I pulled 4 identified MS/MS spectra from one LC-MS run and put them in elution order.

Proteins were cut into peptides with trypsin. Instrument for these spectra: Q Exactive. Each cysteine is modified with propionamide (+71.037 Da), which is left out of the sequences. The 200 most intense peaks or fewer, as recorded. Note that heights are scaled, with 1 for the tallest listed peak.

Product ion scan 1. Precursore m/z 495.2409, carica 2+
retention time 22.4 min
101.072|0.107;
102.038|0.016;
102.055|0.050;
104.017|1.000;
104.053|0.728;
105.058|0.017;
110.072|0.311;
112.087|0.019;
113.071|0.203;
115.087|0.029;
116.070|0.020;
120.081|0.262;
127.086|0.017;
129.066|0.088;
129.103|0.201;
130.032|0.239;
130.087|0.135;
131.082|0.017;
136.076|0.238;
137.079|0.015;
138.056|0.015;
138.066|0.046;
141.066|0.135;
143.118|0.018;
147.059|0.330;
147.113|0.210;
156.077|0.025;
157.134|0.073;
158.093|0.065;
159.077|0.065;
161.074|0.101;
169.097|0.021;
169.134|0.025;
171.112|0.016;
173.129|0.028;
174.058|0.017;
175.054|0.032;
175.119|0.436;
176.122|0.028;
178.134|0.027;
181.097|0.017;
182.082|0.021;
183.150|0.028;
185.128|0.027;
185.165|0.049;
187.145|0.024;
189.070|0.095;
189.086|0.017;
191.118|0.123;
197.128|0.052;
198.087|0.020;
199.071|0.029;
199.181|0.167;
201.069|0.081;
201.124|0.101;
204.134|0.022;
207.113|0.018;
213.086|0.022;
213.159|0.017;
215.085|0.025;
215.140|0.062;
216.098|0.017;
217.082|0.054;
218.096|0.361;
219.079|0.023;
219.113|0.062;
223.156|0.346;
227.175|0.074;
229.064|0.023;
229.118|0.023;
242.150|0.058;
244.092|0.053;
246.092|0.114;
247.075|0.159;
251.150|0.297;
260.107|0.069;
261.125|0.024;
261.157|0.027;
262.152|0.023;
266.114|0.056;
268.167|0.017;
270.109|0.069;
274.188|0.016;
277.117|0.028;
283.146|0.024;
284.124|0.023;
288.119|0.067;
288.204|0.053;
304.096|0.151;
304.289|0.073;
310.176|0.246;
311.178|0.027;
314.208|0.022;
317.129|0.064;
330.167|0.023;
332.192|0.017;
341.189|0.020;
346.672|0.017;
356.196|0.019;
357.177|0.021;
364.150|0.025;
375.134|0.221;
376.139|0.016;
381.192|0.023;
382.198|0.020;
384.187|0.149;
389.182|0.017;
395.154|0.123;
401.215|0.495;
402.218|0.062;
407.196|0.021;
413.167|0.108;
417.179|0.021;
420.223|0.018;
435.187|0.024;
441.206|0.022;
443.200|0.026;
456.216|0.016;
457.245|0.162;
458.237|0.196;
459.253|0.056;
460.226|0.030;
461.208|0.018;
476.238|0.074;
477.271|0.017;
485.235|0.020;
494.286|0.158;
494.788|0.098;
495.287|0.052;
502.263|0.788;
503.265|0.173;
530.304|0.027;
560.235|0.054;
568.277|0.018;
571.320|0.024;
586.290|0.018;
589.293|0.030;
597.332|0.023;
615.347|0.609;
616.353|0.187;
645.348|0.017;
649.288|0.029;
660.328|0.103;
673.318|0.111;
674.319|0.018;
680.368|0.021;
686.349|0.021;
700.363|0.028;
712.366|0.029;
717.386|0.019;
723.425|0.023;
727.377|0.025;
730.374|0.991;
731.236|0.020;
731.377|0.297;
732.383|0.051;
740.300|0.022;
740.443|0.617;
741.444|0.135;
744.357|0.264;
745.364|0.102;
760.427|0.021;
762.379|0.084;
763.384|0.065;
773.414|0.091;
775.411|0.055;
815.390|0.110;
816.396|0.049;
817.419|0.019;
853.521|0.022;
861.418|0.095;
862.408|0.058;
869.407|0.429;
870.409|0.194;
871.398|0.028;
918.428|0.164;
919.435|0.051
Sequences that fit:
1. AGMDITPER, very high, 99%
PTMs: none
Cleavages seen: 7 of 8
Peak identities:
- 101.072: a(2)
- 102.055: imm. E
- 104.053: imm. M
- 105.058: imm. M isotope
- 112.087: imm. R-NH3
- 129.066: b(2)
- 158.093: y(1)-NH3
- 175.119: y(1)
- 176.122: y(1) isotope
- 260.107: b(3)
- 304.096: int. GMD
- 330.167: int. DIT
- 357.177: y(6)-NH3^2
- 375.134: b(4)
- 376.139: b(4) isotope
- 384.187: y(3)-NH3
- 401.215: y(3)
- 402.218: y(3) isotope
- 417.179: int. GMDI
- 461.208: int. MDIT
- 485.235: y(4)-NH3
- 502.263: y(4)
- 503.265: y(4) isotope
- 597.332: y(5)-H2O
- 615.347: y(5)
- 616.353: y(5) isotope
- 712.366: y(6)-H2O
- 730.374: y(6)
- 731.377: y(6) isotope
- 732.383: y(6) 2nd isotope
- 861.418: y(7)
- 918.428: y(8)
- 919.435: y(8) isotope

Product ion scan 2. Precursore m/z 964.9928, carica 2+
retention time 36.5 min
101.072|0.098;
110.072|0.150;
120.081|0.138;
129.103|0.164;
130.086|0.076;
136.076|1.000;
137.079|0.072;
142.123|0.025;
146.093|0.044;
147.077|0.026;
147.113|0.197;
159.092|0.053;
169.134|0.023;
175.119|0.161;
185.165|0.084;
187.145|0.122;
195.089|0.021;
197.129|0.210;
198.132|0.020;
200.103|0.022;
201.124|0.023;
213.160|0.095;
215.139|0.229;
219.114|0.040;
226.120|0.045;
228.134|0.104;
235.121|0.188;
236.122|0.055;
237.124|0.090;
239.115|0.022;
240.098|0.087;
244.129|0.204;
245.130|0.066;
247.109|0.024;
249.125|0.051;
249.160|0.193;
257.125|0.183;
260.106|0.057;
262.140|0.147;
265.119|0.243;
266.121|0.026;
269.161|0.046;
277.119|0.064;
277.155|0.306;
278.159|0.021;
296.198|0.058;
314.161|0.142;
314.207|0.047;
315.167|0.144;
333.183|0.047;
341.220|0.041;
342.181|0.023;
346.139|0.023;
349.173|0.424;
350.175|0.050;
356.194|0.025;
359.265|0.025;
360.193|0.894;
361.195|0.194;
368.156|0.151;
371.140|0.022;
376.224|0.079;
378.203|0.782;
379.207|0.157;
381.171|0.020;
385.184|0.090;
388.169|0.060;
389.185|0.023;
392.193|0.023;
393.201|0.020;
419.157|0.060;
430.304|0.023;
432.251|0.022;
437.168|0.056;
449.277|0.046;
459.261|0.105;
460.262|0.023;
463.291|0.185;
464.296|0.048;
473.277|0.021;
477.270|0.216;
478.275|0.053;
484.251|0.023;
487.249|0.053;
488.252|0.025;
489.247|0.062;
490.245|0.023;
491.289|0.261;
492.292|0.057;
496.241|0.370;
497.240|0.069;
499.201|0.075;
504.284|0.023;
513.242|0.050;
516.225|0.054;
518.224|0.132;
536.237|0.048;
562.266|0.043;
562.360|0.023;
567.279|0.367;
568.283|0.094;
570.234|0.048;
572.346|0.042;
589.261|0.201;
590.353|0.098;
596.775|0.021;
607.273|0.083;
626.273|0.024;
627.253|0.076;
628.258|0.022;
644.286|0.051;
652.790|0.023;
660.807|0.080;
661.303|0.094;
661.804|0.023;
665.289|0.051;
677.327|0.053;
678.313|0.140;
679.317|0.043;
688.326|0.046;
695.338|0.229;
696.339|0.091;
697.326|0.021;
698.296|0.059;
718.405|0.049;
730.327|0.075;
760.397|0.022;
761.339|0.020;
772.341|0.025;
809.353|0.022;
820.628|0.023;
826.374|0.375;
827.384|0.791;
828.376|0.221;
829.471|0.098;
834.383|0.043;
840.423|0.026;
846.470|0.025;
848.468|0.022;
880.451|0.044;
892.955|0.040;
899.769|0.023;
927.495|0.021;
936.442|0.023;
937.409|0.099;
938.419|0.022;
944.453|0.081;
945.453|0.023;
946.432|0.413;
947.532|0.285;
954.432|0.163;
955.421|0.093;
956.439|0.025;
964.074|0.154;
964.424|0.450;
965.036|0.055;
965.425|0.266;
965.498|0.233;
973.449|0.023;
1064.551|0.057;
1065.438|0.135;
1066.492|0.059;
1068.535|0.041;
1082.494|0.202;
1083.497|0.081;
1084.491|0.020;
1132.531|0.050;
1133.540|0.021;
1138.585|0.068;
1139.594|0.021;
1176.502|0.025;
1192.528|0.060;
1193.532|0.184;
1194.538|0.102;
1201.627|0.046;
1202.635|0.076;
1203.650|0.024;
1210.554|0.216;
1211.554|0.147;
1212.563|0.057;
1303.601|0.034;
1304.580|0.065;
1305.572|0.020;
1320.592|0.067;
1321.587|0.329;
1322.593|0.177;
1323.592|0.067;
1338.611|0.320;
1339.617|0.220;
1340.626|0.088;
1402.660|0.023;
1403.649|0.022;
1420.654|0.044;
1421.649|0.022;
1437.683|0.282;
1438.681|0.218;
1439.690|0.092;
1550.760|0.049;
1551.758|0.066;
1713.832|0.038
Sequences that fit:
1. ITYLVQQQQMQAFSDK picked at isotope +1, high, 90%
PTMs: none
Cleavages seen: 14 of 15
Peak identities:
- 101.072: imm. Q
- 120.081: imm. F
- 129.103: y(1)-H2O
- 130.086: y(1)-NH3
- 136.076: imm. Y
- 137.079: imm. Y isotope
- 147.113: y(1)
- 185.165: int. LV-CO
- 187.145: a(2)
- 197.129: b(2)-H2O
- 198.132: b(2)-H2O isotope
- 200.103: int. QA
- 213.160: int. LV
- 215.139: b(2)
- 219.114: int. AF
- 228.134: int. VQ
- 237.124: int. TY-CO
- 244.129: y(2)-H2O
- 245.130: y(2)-H2O isotope
- 247.109: int. TY-H2O
- 249.160: int. YL-CO
- 257.125: int. QQ
- 260.106: int. QM
- 262.140: y(2)
- 265.119: int. TY
- 266.121: int. TY isotope
- 277.155: int. YL
- 278.159: int. YL isotope
- 341.220: int. LVQ
- 349.173: y(3)
- 350.175: y(3) isotope
- 356.194: int. VQQ
- 360.193: b(3)-H2O
- 361.195: b(3)-H2O isotope
- 376.224: int. YLV
- 378.203: b(3)
- 379.207: b(3) isotope
- 385.184: int. QQQ
- 388.169: int. QQM
- 463.291: a(4)
- 464.296: a(4) isotope
- 473.277: b(4)-H2O
- 477.270: int. TYLV
- 478.275: int. TYLV isotope
- 484.251: int. VQQQ
- 491.289: b(4)
- 492.292: b(4) isotope
- 496.241: y(4)
- 497.240: y(4) isotope
- 504.284: int. YLVQ
- 513.242: int. QQQQ
- 516.225: int. QQQM
- 562.360: a(5)
- 567.279: y(5)
- 568.283: y(5) isotope
- 572.346: b(5)-H2O
- 590.353: b(5)
- 596.775: y(10)-H2O^2
- 660.807: y(11)-H2O^2
- 661.303: y(11)-NH3^2
- 661.804: y(11)-NH3^2 isotope
- 677.327: y(6)-H2O
- 678.313: y(6)-NH3
- 679.317: y(6)-NH3 isotope
- 695.338: y(6)
- 696.339: y(6) isotope
- 809.353: y(7)-NH3
- 826.374: y(7)
- 827.384: y(7) isotope
- 846.470: b(7)
- 937.409: y(8)-NH3
- 938.419: y(8)-NH3 isotope
- 954.432: y(8)
- 1082.494: y(9)
- 1083.497: y(9) isotope
- 1193.532: y(10)-NH3
- 1194.538: y(10)-NH3 isotope
- 1210.554: y(10)
- 1211.554: y(10) isotope
- 1212.563: y(10) 2nd isotope
- 1320.592: y(11)-H2O
- 1321.587: y(11)-NH3
- 1322.593: y(11)-NH3 isotope
- 1323.592: y(11)-NH3 2nd isotope
- 1338.611: y(11)
- 1339.617: y(11) isotope
- 1340.626: y(11) 2nd isotope
- 1420.654: y(12)-NH3
- 1421.649: y(12)-NH3 isotope
- 1437.683: y(12)
- 1438.681: y(12) isotope
- 1439.690: y(12) 2nd isotope
- 1550.760: y(13)
- 1551.758: y(13) isotope
- 1713.832: y(14)

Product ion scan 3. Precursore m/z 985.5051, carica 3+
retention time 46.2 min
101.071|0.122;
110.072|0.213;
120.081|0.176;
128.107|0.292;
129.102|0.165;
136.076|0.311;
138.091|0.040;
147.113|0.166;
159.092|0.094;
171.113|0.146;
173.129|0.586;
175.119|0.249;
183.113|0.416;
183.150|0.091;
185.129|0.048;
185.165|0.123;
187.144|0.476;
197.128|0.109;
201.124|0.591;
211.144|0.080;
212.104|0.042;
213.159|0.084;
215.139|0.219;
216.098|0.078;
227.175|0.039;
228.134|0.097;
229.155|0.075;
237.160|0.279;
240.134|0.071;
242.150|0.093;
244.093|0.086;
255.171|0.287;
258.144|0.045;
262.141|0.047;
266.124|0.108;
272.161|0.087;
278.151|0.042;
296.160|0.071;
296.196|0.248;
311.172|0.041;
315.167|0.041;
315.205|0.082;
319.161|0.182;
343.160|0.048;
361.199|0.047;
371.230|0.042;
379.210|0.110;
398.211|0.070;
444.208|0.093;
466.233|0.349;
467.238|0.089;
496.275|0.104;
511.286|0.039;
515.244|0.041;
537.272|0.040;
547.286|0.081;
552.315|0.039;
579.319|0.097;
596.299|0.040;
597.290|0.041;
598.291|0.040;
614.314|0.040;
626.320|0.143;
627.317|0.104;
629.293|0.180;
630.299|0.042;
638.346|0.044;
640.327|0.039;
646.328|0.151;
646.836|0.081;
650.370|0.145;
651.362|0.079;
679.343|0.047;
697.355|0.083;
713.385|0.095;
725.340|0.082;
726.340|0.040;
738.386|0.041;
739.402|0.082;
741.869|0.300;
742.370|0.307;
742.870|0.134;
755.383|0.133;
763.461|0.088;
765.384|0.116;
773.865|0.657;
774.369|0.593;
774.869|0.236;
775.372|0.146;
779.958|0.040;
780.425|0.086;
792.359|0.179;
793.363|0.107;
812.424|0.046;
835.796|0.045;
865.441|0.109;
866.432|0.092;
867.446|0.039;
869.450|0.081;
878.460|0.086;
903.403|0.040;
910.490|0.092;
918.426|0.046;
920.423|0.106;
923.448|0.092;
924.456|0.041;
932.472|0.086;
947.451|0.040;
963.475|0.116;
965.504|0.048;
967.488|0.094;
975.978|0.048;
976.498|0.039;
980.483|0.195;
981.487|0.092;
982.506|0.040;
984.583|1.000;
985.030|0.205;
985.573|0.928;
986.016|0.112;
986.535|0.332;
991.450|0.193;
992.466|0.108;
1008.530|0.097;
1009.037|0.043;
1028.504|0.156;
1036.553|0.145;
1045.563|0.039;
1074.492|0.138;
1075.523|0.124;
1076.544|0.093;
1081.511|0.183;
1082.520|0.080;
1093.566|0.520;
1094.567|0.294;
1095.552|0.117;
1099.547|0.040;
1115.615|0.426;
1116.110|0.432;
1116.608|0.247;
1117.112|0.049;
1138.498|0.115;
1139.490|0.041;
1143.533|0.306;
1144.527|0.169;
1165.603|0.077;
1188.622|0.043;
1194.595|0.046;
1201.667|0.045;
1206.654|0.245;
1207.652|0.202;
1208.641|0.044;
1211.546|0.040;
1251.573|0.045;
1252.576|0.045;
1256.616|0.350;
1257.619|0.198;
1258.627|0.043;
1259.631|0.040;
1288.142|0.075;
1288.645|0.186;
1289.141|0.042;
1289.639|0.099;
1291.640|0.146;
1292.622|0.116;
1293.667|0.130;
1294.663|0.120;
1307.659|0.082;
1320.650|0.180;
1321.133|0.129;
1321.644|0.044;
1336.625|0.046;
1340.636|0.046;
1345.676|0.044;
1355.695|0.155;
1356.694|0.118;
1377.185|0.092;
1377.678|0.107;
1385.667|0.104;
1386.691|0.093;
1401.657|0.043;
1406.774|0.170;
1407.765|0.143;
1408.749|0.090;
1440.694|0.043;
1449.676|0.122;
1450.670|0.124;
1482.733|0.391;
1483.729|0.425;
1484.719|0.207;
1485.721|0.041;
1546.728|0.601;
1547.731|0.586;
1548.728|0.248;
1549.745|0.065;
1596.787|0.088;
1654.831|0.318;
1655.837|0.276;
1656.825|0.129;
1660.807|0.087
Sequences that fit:
1. VTLGGTDLATVHQLPPTLM(ox)AQYYFGDK picked at isotope +2, very high, 99%
PTMs: oxidation on M19
Cleavages seen: 16 of 26
Peak identities:
- 101.071: imm. Q
- 110.072: imm. H
- 120.081: imm. F
- 129.102: y(1)-H2O
- 136.076: imm. Y
- 147.113: y(1)
- 173.129: a(2)
- 183.113: b(2)-H2O
- 201.124: b(2)
- 216.098: int. GGT
- 228.134: int. LGG
- 262.141: y(2)
- 272.161: int. TLG
- 278.151: int. PPT-H2O
- 296.160: int. PPT
- 296.196: b(3)-H2O
- 319.161: y(3)
- 371.230: b(4)
- 379.210: int. HQL
- 466.233: y(4)
- 467.238: y(4) isotope
- 511.286: b(6)-H2O
- 626.320: b(7)-H2O
- 627.317: int. PPTLM(ox)A
- 629.293: y(5)
- 630.299: y(5) isotope
- 638.346: b(13)-H2O^2
- 725.340: y(12)^2
- 739.402: b(8)-H2O
- 741.869: y(13)-CH4SO^2
- 742.370: y(13)-CH4SO^2 isotope
- 742.870: y(13)-CH4SO^2 2nd isotope
- 773.865: y(13)^2
- 774.369: y(13)^2 isotope
- 774.869: y(13)^2 2nd isotope
- 775.372: y(13)^2 3rd isotope
- 792.359: y(6)
- 793.363: y(6) isotope
- 903.403: y(7)-NH3
- 920.423: y(7)
- 991.450: y(8)
- 1008.530: b(20)-NH3^2
- 1009.037: b(20)-NH3^2 isotope
- 1074.492: y(9)-CH4SO
- 1138.498: y(9)
- 1165.603: b(12)
- 1251.573: y(10)
- 1252.576: y(10) isotope
- 1259.631: y(23)-CH4SO^2
- 1291.640: y(23)^2
- 1293.667: b(13)
- 1294.663: b(13) isotope
- 1385.667: y(12)-CH4SO
- 1406.774: b(14)
- 1449.676: y(12)
- 1450.670: y(12) isotope
- 1482.733: y(13)-CH4SO
- 1483.729: y(13)-CH4SO isotope
- 1546.728: y(13)
- 1547.731: y(13) isotope
- 1548.728: y(13) 2nd isotope

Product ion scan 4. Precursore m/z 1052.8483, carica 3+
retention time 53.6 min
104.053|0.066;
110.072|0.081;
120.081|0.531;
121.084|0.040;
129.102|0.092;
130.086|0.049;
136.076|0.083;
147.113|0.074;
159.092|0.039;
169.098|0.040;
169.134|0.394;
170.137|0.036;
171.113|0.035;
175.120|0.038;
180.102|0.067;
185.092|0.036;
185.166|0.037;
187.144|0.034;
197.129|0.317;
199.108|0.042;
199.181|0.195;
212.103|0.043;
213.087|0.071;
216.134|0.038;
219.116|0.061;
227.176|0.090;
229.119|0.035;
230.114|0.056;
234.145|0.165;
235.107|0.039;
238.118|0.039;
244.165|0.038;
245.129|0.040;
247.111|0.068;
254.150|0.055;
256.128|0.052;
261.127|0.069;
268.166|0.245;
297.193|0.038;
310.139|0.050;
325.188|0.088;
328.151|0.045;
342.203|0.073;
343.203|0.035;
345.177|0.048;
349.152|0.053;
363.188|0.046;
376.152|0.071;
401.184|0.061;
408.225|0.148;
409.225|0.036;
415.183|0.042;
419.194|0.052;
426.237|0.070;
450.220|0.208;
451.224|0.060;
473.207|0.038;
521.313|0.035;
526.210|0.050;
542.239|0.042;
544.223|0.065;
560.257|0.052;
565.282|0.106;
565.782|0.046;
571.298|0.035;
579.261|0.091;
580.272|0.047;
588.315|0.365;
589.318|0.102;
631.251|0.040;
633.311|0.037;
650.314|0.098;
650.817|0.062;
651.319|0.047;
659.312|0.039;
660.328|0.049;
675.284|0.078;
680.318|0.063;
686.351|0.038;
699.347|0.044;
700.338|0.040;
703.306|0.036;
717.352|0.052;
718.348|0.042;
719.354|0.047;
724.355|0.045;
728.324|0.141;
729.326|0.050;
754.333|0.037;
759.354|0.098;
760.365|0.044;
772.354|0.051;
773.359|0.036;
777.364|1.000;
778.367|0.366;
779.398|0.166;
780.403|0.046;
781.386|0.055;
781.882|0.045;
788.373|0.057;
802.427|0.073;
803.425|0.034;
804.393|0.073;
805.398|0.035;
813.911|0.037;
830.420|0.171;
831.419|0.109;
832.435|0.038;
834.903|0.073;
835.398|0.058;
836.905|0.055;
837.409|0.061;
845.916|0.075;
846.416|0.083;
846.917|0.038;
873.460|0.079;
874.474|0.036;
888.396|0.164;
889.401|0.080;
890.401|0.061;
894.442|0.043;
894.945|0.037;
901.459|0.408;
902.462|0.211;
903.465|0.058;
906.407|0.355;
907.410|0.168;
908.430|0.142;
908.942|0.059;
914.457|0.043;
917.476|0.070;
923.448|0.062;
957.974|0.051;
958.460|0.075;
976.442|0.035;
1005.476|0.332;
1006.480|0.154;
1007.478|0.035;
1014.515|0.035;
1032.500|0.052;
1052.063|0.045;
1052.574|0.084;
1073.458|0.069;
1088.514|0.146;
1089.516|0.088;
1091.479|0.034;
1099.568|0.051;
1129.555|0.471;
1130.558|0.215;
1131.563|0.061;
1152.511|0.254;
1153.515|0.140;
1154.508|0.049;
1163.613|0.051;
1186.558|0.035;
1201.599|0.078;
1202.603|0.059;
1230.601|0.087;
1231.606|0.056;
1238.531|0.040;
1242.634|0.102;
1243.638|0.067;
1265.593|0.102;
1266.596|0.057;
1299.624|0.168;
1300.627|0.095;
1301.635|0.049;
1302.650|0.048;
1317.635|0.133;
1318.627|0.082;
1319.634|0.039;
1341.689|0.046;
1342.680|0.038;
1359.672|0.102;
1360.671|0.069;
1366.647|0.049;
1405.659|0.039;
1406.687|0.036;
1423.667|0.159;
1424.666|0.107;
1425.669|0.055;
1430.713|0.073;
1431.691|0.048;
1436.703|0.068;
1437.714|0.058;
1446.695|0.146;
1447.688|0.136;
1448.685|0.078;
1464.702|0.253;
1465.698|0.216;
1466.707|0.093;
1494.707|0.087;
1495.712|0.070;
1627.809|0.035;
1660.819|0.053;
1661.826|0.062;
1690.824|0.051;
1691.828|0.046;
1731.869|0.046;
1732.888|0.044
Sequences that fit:
1. LIDFGFHAPTMSFPVAGTLM(ox)VEPTESESK picked at isotope +2, very high, 99%
PTMs: oxidation on M20
Cleavages seen: 23 of 28
Peak identities:
- 104.053: imm. M
- 110.072: imm. H
- 120.081: imm. F
- 121.084: imm. F isotope
- 129.102: y(1)-H2O
- 130.086: y(1)-NH3
- 147.113: y(1)
- 169.098: int. AP
- 169.134: int. PV-CO
- 170.137: int. PV-CO isotope
- 171.113: int. VA
- 197.129: int. PV
- 199.108: int. PT
- 199.181: a(2)
- 212.103: int. AGT-H2O
- 216.134: y(2)-H2O
- 219.116: int. M(ox)V-CO
- 227.176: b(2)
- 229.119: int. ID
- 230.114: int. AGT
- 234.145: y(2)
- 235.107: int. SF
- 245.129: int. FP
- 247.111: int. M(ox)V
- 261.127: int. LM(ox)
- 268.166: int. PVA
- 310.139: int. EPT-H2O
- 325.188: int. PVAG
- 328.151: int. EPT
- 342.203: b(3)
- 345.177: y(3)-H2O
- 363.188: y(3)
- 376.152: int. M(ox)VE
- 401.184: int. APTM
- 415.183: int. PTES
- 419.194: int. GTLM(ox)
- 426.237: int. PVAGT
- 450.220: y(4)
- 451.224: y(4) isotope
- 473.207: int. M(ox)VEP
- 544.223: int. PTESE
- 579.261: y(5)
- 650.314: b(12)-H2O^2
- 650.817: b(12)-H2O^2 isotope
- 651.319: b(12)-H2O^2 2nd isotope
- 680.318: y(6)
- 759.354: y(7)-H2O
- 760.365: y(7)-H2O isotope
- 777.364: y(7)
- 778.367: y(7) isotope
- 781.386: b(14)^2
- 781.882: b(14)^2 isotope
- 802.427: a(7)
- 803.425: a(7) isotope
- 830.420: b(7)
- 831.419: b(7) isotope
- 836.905: y(16)-H2O^2
- 837.409: y(16)-H2O^2 isotope
- 845.916: y(16)^2
- 846.416: y(16)^2 isotope
- 846.917: y(16)^2 2nd isotope
- 873.460: a(8)
- 888.396: y(8)-H2O
- 889.401: y(8)-H2O isotope
- 890.401: y(8)-H2O 2nd isotope
- 901.459: b(8)
- 902.462: b(8) isotope
- 903.465: b(8) 2nd isotope
- 906.407: y(8)
- 907.410: y(8) isotope
- 1005.476: y(9)
- 1006.480: y(9) isotope
- 1007.478: y(9) 2nd isotope
- 1088.514: y(10)-CH4SO
- 1089.516: y(10)-CH4SO isotope
- 1099.568: b(10)
- 1152.511: y(10)
- 1153.515: y(10) isotope
- 1201.599: y(11)-CH4SO
- 1202.603: a(11)
- 1230.601: b(11)
- 1231.606: b(11) isotope
- 1265.593: y(11)
- 1266.596: y(11) isotope
- 1299.624: b(12)-H2O
- 1300.627: b(12)-H2O isotope
- 1301.635: b(12)-H2O 2nd isotope
- 1302.650: y(12)-CH4SO
- 1317.635: b(12)
- 1359.672: y(13)-CH4SO
- 1360.671: y(13)-CH4SO isotope
- 1366.647: y(12)
- 1405.659: y(13)-H2O
- 1423.667: y(13)
- 1424.666: y(13) isotope
- 1425.669: y(13) 2nd isotope
- 1430.713: y(14)-CH4SO
- 1436.703: a(13)
- 1437.714: a(13) isotope
- 1446.695: b(13)-H2O
- 1447.688: b(13)-H2O isotope
- 1448.685: b(13)-H2O 2nd isotope
- 1464.702: b(13)
- 1465.698: b(13) isotope
- 1466.707: b(13) 2nd isotope
- 1494.707: y(14)
- 1495.712: y(14) isotope
- 1660.819: b(15)
- 1661.826: b(15) isotope
- 1690.824: y(16)
- 1691.828: y(16) isotope
- 1731.869: b(16)